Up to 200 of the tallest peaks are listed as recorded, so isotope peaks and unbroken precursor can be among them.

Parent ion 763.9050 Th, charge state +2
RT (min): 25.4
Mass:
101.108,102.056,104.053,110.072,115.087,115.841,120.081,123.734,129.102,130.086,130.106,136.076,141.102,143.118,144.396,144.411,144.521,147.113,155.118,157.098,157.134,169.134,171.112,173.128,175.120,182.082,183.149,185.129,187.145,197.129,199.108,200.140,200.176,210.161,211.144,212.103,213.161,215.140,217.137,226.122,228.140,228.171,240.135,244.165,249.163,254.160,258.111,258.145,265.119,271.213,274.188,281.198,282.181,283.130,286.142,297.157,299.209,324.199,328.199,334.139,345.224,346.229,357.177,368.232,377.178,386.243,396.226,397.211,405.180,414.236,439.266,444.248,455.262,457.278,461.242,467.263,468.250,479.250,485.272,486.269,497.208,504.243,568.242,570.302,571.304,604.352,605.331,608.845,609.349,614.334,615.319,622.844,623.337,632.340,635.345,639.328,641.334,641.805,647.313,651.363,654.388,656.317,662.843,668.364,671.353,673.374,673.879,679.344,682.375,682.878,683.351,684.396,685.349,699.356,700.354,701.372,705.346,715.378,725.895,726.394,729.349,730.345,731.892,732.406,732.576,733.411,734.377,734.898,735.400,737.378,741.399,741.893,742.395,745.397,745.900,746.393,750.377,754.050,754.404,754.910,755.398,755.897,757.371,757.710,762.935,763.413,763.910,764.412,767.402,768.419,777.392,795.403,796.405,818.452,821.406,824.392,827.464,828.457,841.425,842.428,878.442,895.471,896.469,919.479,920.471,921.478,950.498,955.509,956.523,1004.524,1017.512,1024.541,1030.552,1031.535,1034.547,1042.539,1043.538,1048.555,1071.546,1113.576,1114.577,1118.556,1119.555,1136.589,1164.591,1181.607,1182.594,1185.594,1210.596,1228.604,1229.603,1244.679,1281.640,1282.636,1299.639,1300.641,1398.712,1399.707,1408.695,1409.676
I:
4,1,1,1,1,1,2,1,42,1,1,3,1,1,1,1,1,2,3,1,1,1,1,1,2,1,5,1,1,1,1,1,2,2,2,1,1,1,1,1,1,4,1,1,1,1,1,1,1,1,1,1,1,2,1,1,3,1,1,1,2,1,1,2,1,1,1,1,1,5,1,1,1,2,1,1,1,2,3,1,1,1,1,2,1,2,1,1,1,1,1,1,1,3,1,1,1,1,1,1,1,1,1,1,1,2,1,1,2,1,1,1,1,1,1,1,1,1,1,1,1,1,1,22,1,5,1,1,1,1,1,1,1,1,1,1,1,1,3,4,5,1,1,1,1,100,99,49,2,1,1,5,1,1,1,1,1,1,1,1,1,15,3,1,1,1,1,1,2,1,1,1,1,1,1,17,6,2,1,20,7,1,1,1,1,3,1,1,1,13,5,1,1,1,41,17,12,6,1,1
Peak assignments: 182.082 y1+ +Y, 283.130 y2+ +T, 479.250 y4+ +PV, 732.406 y6+ +PR, 895.471 y7+ +Y, 1042.539 y8+ +F, 1113.576 y9+ +A, 1228.604 y10+ +D, 1299.639 y11+ +A, 1398.712 y12+ +V, 228.171 b2+ +KV, 299.209 b3+ +A, 414.236 b4+ +D, 485.272 b5+ +A, 632.340 b6+ +F, 795.403 b7+ +Y, 1048.555 b9+ +PR, 1244.679 b11+ +PV, 622.844 b11++, 673.374 b12++ +T, 265.119 y2-H2O+, 461.242 y4-H2O+, 715.378 y6-NH3+, 878.442 y7-NH3+, 1210.596 y10-H2O+, 1281.640 y11-H2O+, 641.805 y11-NH3++, 210.161 b2-H2O+, 211.144 b2-NH3+, 281.198 b3-H2O+, 282.181 b3-NH3+, 396.226 b4-H2O+, 397.211 b4-NH3+, 467.263 b5-H2O+, 468.250 b5-NH3+, 614.334 b6-H2O+, 615.319 b6-NH3+, 777.392 b7-H2O+, 1030.552 b9-H2O+, 1031.535 b9-NH3+, 101.108 a1+, 200.176 a2+, 271.213 a3+, 386.243 a4+, 457.278 a5+, 755.398 parent-NH3++, 763.910 parent++, 143.118 VA-CO internal, 169.134 PV-CO internal, 171.112 VA internal, 197.129 PV internal, 254.160 PR internal, 258.111 ADA internal, 286.142 VAD internal, 334.139 DAF internal, 357.177 VADA internal, 405.180 ADAF internal, 120.081 Imm-F, 136.076 Imm-Y, 673.879 b12++ isotope, 733.411 y6+ isotope, 755.897 parent-NH3++ isotope, 764.412 parent++ isotope, 796.405 b7+ isotope, 896.469 y7+ isotope, 1043.538 y8+ isotope, 1114.577 y9+ isotope, 1229.603 y10+ isotope, 1282.636 y11-H2O+ isotope, 1300.641 y11+ isotope, 1399.707 y12+ isotope
ID: KVADAFYPRPVTY (confidence 0.99)
Chemical formula: C73H107N17O19
Bonds covered: 10 of 12
Source protein: Phosphoenolpyruvate synthase (ppsA, Q6LY97)
Organism: Methanococcus maripaludis

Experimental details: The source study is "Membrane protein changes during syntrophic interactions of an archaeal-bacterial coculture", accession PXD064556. Species listed for the study: Nitratidesulfovibrio vulgaris str. Hildenborough and Methanococcus maripaludis S2. Sample conditions: treatment: monoculture; material: whole cells; medium: CCMA medium, anaerobic, 37 °C; time: stationary phase. Proteolysis was carried out with trypsin. Acquired on Orbitrap Exploris 480 with HCD.